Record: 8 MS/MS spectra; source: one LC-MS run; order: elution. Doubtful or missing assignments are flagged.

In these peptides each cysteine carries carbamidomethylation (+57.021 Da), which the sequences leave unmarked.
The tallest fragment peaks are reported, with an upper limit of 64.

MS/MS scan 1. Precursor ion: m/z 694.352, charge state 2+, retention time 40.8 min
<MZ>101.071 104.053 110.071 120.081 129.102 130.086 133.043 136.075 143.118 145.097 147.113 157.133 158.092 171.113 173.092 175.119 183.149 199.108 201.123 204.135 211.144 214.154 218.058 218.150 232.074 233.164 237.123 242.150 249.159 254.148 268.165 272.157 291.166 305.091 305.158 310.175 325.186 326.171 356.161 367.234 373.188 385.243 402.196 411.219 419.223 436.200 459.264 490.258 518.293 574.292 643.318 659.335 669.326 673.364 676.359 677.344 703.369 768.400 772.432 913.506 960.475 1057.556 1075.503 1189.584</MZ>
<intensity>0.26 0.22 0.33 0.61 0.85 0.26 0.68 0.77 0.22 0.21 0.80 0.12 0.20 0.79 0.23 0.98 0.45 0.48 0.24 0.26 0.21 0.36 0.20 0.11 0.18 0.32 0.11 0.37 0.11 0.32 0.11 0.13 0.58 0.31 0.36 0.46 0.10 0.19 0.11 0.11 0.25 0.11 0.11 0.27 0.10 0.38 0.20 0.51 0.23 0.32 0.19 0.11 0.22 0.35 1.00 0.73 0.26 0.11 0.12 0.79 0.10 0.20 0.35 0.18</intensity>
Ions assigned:
m/z 129.102: y1-H2O
m/z 147.113: y1
m/z 913.506: y9
m/z 171.113: b2
m/z 133.043: Imm-C(cam)
m/z 130.086: y1-NH3
m/z 101.071: Imm-Q
m/z 703.369: y7
m/z 201.123: y2-NH3
m/z 518.293: y5
m/z 143.118: a2
m/z 1057.556: y11
m/z 218.150: y2
Sequence: VACGSPLNAAQTAK
Chance of being right: 0.99
Bond coverage: 7 of 13
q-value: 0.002
Neutral mass: 1386.689 Da
Peptide ends: one end was not made by the enzyme

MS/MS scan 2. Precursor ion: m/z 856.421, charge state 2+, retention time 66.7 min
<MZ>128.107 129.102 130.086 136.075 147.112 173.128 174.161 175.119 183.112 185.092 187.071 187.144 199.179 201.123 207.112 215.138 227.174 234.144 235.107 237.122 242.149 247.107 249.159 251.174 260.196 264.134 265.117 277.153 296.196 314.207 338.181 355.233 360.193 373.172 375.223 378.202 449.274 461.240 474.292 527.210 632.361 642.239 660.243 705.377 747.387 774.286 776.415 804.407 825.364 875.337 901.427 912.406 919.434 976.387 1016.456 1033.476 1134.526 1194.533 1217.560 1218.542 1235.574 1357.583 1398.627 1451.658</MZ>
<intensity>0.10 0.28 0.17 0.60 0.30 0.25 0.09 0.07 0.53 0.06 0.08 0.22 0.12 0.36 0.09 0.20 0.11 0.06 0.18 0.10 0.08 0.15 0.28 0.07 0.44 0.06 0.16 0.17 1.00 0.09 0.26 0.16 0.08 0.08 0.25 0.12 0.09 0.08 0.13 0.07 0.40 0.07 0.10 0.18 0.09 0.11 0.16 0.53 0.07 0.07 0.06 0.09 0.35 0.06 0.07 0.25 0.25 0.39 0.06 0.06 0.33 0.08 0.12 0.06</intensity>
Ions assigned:
m/z 296.196: b3-H2O
m/z 136.075: Imm-Y
m/z 183.112: b2-H2O
m/z 804.407: y8
m/z 260.196: y2
m/z 632.361: y6
m/z 201.123: b2
m/z 919.434: y9
m/z 1235.574: y12
m/z 147.112: y1
m/z 249.159: int(LY-CO)
m/z 129.102: y1-H2O
m/z 1134.526: y11
m/z 173.128: a2
m/z 1033.476: y10
m/z 375.223: y3
m/z 187.144: int(TL-CO)
m/z 215.138: int(TL)
m/z 277.153: int(LY)
m/z 130.086: y1-NH3
m/z 265.117: int(YT)
m/z 247.107: int(YT-H2O)
m/z 474.292: y4
m/z 1398.627: y13
m/z 378.202: int(TLY)
m/z 237.122: int(YT-CO)
m/z 314.207: b3
m/z 747.387: y7
m/z 373.172: int(DGTV)
m/z 360.193: int(TLY-H2O)
m/z 1016.456: y10-NH3
m/z 1217.560: y12-H2O
m/z 901.427: y9-H2O
m/z 1218.542: y12-NH3
Sequence: VTLYTTNN(deam)GDGTVDIK
Chance of being right: 0.99
Bond coverage: 13 of 15
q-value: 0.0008
Neutral mass: 1710.827 Da

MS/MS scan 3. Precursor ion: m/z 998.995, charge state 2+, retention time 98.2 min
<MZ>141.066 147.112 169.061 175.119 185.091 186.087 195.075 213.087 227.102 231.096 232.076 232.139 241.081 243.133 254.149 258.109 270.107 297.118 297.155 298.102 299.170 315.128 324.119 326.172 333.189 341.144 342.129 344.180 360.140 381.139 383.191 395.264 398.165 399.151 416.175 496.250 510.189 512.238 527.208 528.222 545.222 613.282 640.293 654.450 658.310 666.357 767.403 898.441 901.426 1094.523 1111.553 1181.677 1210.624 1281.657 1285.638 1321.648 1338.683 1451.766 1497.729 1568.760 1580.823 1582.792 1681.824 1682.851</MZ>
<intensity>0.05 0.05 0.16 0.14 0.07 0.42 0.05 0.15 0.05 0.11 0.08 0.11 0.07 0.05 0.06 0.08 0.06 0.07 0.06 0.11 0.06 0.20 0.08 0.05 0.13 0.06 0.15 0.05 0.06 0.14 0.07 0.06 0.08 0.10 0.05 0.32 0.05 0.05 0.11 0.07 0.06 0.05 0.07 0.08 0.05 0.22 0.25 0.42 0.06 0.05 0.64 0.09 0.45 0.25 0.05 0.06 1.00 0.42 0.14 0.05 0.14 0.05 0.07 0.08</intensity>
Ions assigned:
m/z 1338.683: y13
m/z 1111.553: y10
m/z 1210.624: y11
m/z 186.087: b2
m/z 898.441: y8
m/z 1451.766: y14
m/z 496.250: y4
m/z 767.403: y7
m/z 1281.657: y12
m/z 666.357: y6
m/z 315.128: b3
m/z 169.061: b2-NH3
m/z 213.087: int(Q(deam)T-H2O)
m/z 342.129: int(Q(deam)TE-H2O)
m/z 175.119: y1
m/z 1580.823: y15
m/z 333.189: y3
m/z 231.096: int(Q(deam)T)
m/z 232.139: y2
m/z 298.102: b3-NH3
m/z 527.208: b5-H2O
m/z 399.151: b4-NH3
m/z 258.109: int(QQ(deam))
m/z 398.165: b4-H2O
m/z 640.293: b6-H2O
m/z 297.118: b3-H2O
m/z 360.140: int(Q(deam)TE)
m/z 1321.648: y13-NH3
m/z 545.222: b5
m/z 416.175: b4
m/z 326.172: int(TEL-H2O)
m/z 243.133: int(EL)
m/z 658.310: b6
m/z 1094.523: y10-NH3
m/z 344.180: int(TEL)
Sequence: GQQ(deam)TELGAVNVMTGIYTGR picked at isotope +1
Chance of being right: 0.90
Bond coverage: 15 of 18
Neutral mass: 1995.975 Da (M+1 peak)

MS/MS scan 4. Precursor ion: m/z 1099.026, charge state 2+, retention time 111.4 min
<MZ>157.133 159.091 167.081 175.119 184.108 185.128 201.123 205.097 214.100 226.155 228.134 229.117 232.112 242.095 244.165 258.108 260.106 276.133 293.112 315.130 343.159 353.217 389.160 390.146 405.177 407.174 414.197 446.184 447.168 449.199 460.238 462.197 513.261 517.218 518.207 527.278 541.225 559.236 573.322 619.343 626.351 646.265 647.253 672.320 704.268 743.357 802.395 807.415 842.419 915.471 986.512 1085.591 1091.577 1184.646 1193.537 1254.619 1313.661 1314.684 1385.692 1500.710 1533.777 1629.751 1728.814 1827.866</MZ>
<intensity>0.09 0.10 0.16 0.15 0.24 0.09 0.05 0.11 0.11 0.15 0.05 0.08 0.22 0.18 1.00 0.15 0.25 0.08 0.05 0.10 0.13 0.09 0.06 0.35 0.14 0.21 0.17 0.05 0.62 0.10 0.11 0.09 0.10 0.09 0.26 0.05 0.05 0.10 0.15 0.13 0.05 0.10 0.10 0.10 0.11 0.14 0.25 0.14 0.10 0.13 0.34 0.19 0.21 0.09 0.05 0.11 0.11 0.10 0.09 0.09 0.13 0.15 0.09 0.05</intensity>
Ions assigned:
m/z 244.165: y2
m/z 447.168: b4-NH3
m/z 390.146: b3-NH3
m/z 986.512: y9
m/z 518.207: b5-NH3
m/z 802.395: y7
m/z 260.106: b2
m/z 232.112: a2
m/z 407.174: b3
m/z 1085.591: y10
m/z 242.095: b2-H2O
m/z 414.197: int(AIND)
m/z 573.322: y5
m/z 226.155: y2-H2O
m/z 258.108: int(GAE)
m/z 405.177: int(FGAE)
m/z 915.471: y8
m/z 343.159: int(IND)
m/z 1533.777: y14
m/z 205.097: int(FG)
m/z 704.268: b7-NH3
m/z 460.238: y4
m/z 449.199: int(GYEV)
m/z 646.265: b6-H2O
m/z 647.253: b6-NH3
m/z 315.130: int(GAEG)
m/z 517.218: b5-H2O
m/z 157.133: int(AI-CO)
m/z 1184.646: y11
m/z 185.128: int(AI)
m/z 276.133: int(FGA)
m/z 229.117: int(EV)
m/z 389.160: b3-H2O
m/z 293.112: int(YE)
m/z 228.134: int(IN)
m/z 201.123: int(EV-CO)
m/z 446.184: b4-H2O
Sequence: QMFGAEGYEVVAINDLTS(fo)PK
Chance of being right: 0.55
Lower-ranked matches: QMFGAEGYEVVAINDLT(fo)SPK, probability 0.35
Localization is not certain.
Neutral mass: 2196.037 Da

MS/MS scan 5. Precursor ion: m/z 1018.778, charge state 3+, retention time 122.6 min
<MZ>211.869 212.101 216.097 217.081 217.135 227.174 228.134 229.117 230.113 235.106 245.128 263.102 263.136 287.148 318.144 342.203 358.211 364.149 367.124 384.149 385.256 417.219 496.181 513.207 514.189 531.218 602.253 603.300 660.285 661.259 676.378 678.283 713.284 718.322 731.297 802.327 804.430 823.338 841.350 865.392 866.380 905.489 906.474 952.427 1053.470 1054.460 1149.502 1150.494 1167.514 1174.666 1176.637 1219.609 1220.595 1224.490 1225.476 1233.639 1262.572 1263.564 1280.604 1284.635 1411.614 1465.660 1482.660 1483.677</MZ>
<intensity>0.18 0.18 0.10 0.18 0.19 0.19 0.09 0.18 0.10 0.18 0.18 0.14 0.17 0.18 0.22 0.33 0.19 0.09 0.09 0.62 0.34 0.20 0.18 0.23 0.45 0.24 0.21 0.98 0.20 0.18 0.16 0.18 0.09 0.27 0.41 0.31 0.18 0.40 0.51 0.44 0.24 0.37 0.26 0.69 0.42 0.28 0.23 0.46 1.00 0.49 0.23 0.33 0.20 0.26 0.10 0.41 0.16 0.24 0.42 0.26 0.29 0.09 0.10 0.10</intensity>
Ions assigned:
m/z 1167.514: y10
m/z 603.300: y5
m/z 952.427: y8
m/z 384.149: int(PNGD)
m/z 841.350: b6
m/z 1150.494: y10-NH3
m/z 514.189: b4-NH3
m/z 865.392: y7
m/z 1053.470: y9
m/z 1280.604: y11
m/z 823.338: b6-H2O
m/z 718.322: y6
m/z 1224.490: b10
m/z 531.218: b4
m/z 1263.564: y11-NH3
m/z 513.207: b4-H2O
m/z 1149.502: y10-H2O
m/z 602.253: int(PNGDFA)
m/z 660.285: b5-H2O
m/z 417.219: y4
m/z 661.259: b5-NH3
m/z 678.283: b5
m/z 217.081: int(TD)
m/z 212.101: int(PN)
m/z 235.106: int(SF)
m/z 287.148: a2
m/z 1262.572: y11-H2O
m/z 263.102: int(DF)
m/z 216.097: int(NT)
m/z 1482.660: y13
m/z 364.149: int(TDF)
m/z 228.134: int(LN)
m/z 1465.660: y13-NH3
Sequence: QWTDFYPNGDFAEAMLNTSFDWNGAR picked at isotope +1
Chance of being right: 0.98
Bond coverage: 13 of 25
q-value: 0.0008
Neutral mass: 3053.312 Da (M+1 peak)

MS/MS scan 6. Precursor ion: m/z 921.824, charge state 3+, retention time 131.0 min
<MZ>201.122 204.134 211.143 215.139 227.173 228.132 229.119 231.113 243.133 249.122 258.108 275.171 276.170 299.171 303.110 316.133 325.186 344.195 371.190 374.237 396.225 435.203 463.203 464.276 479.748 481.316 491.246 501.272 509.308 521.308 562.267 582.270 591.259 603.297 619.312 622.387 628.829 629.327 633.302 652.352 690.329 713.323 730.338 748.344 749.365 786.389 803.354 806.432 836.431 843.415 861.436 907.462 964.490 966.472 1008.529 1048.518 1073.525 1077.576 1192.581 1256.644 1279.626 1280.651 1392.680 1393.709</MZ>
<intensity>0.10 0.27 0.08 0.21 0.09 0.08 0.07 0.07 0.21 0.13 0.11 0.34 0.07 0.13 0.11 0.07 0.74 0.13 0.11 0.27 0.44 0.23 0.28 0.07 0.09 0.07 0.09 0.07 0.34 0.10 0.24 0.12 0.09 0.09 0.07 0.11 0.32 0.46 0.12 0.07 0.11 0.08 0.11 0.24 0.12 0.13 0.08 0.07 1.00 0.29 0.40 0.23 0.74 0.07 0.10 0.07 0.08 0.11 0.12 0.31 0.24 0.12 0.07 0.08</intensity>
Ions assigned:
m/z 836.431: y8
m/z 325.186: int(PLN)
m/z 964.490: y10
m/z 396.225: int(PLNA)
m/z 861.436: b7
m/z 509.308: int(PLNAI)
m/z 275.171: y3
m/z 1256.644: b11
m/z 843.415: b7-H2O
m/z 463.203: int(PSMF)
m/z 204.134: y2
m/z 374.237: y4
m/z 748.344: b6
m/z 1279.626: y13
m/z 562.267: int(PSMFV)
m/z 907.462: y9
m/z 215.139: int(TI)
m/z 243.133: int(IE)
m/z 249.122: b2
m/z 344.195: b3-H2O
m/z 299.171: int(LNA)
m/z 1192.581: y12
m/z 633.302: int(PSMFVA)
m/z 1077.576: y11
m/z 622.387: int(PLNAII)
m/z 258.108: int(EQ)
m/z 730.338: b6-H2O
m/z 371.190: int(IEQ)
m/z 521.308: y5
m/z 201.122: int(IS)
m/z 491.246: b4
m/z 227.173: int(II)
m/z 228.132: int(LN)
m/z 211.143: int(LP)
m/z 229.119: int(DL)
m/z 619.312: b5
m/z 652.352: y6
m/z 231.113: b2-H2O
m/z 316.133: int(PSM)
Sequence: FTIEQELPLNAIISDLGAPSMFVAGK picked at isotope +2
Chance of being right: 0.99
Bond coverage: 17 of 25
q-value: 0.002
Neutral mass: 2762.450 Da (M+2 peak)

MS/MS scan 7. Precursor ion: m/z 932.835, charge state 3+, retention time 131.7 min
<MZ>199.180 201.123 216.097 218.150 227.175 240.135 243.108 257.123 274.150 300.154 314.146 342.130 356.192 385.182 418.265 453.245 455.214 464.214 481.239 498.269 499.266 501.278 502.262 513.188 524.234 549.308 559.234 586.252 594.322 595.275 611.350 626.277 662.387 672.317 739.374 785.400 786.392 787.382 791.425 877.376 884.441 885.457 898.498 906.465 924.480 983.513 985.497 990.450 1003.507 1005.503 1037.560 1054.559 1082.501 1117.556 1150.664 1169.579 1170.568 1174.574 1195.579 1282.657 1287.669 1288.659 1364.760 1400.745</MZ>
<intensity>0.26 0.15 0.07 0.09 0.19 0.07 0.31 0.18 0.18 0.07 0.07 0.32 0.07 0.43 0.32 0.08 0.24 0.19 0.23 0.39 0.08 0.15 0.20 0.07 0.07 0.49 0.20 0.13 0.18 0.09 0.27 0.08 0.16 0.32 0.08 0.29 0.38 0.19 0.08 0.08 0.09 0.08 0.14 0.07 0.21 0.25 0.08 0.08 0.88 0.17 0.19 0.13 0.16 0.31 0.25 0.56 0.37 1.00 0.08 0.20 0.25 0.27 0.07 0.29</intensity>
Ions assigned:
m/z 1174.574: y11
m/z 1003.507: y9
m/z 1169.579: b12
m/z 549.308: y5
m/z 385.182: b4
m/z 498.269: b5
m/z 418.265: y4
m/z 342.130: int(PDE)
m/z 243.108: int(NQ)
m/z 1117.556: y10
m/z 1400.745: y13
m/z 611.350: b6
m/z 199.180: int(IL-CO)
m/z 983.513: b10
m/z 1287.669: y12
m/z 455.214: int(PDEI)
m/z 481.239: b5-NH3
m/z 1282.657: b13
m/z 502.262: y9 2+
m/z 227.175: int(IL)
m/z 594.322: b6-NH3
m/z 257.123: b3
m/z 662.387: y6
m/z 201.123: y2-NH3
m/z 586.252: int(PDEIM)
m/z 1054.559: b11
m/z 218.150: y2
m/z 884.441: b9
m/z 985.497: y9-H2O
m/z 791.425: y7
m/z 906.465: y8
m/z 300.154: int(ADL)
m/z 314.146: int(ANQ)
m/z 356.192: int(NQI)
Sequence: AANQILTDGVADLILLGNPDEIMSLAK picked at isotope +1
Chance of being right: 0.99
Bond coverage: 20 of 26
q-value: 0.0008
Neutral mass: 2795.483 Da (M+1 peak)

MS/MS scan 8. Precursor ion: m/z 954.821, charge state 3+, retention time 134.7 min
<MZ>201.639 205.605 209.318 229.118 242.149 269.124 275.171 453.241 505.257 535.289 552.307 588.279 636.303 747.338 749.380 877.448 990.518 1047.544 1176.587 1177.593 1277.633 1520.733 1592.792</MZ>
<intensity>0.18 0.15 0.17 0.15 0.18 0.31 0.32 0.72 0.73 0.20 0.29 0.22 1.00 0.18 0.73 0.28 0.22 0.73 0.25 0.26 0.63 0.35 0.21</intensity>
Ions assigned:
m/z 636.303: y6
m/z 1047.544: y10
m/z 749.380: y7
m/z 505.257: y5
m/z 453.241: int(PLNQ)
m/z 1277.633: y12
m/z 1520.733: y14
m/z 275.171: y3
m/z 269.124: b3-H2O
m/z 552.307: int(PLNQV)
m/z 877.448: y8
m/z 1177.593: y11 M+1
m/z 1176.587: y11
m/z 990.518: y9
m/z 588.279: b6-H2O
m/z 242.149: int(LQ)
Sequence: GQTATFPLNQVIAGWTEGLQLMTEGAK picked at isotope +1
Chance of being right: 0.85
Bond coverage: 10 of 26
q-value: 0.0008
Neutral mass: 2861.441 Da (M+1 peak)

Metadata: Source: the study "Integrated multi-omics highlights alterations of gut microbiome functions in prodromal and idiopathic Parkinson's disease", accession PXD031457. Fecal proteins reduced (DTT), alkylated (iodoacetamide), SP3 bead clean-up, trypsin digestion, two peptide elution fractions; nanoLC on Acclaim PepMap C18 coupled via TriVersa NanoMate to Q Exactive HF, full MS 350-1550 m/z at 120,000 resolution, label-free. The sample: organism: human gut metagenome; material: feces. The peptides result from digestion with trypsin. MS used: Q Exactive HF.